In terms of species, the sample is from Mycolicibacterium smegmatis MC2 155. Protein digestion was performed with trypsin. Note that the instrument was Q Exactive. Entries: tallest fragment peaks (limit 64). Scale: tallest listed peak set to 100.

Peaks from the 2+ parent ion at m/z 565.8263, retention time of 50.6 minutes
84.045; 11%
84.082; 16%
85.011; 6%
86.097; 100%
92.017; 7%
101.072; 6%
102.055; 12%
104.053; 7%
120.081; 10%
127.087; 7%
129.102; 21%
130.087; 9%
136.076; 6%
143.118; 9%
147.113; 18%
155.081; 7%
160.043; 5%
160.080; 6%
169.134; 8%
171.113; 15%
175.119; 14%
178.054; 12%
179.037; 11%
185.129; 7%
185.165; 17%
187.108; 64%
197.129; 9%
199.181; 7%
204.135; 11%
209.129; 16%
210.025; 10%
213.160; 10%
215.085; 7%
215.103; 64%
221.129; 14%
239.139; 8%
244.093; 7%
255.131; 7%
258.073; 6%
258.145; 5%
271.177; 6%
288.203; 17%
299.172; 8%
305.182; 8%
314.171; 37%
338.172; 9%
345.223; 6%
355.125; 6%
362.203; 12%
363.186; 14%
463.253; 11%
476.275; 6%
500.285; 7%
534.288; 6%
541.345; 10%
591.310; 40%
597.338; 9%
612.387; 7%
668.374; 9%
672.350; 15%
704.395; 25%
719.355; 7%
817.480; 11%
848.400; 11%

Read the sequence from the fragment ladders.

Converting the precursor at m/z 565.8263 (2+) to neutral mass gives 1129.638 Da.

Reading from the C-terminal end, the y series starts at water plus a proton (19.018):
y1 147.113: +128.095 = K
y2 204.135: +57.022 = G
y3 305.182: +101.047 = T
y4 362.203: +57.021 = G
y5 463.253: +101.050 = T
y6 534.288: +71.035 = A
y7 591.310: +57.022 = G
y8 704.395: +113.085 = L/I
y9 817.480: +113.085 = L/I
Mass difference, last y ion to MH+: 313.17 = a gap of unknown composition

We read the b series from the N-terminus, starting from a proton (1.007):
b2 215.103: +214.096 = possibly D + V
b3 314.171: +99.068 = V

Combined: (214.096 Da)VLLGATGTGK. These steps give only the mass of each gap. L = Leu or Ile.

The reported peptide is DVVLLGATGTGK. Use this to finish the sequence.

DV accounts for the 214.096 gap (calc. 214.095).
The peptide's calculated mass is 1129.634 Da.

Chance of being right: 99%
What each peak is: 147.113 is y1, 204.135 is y2, 305.182 is y3, 362.203 is y4, 463.253 is y5, 534.288 is y6, 591.310 is y7, 704.395 is y8, 817.480 is y9, 215.103 is b2, 314.171 is b3, 129.102 is y1-H2O, 130.087 is y1-NH3, 187.108 is a2, 143.118 is int. LG-CO, 171.113 is int. LG, 185.165 is int. VL-CO, 213.160 is int. VL, 84.082 is imm(K-NH3), 86.097 is imm(L/I)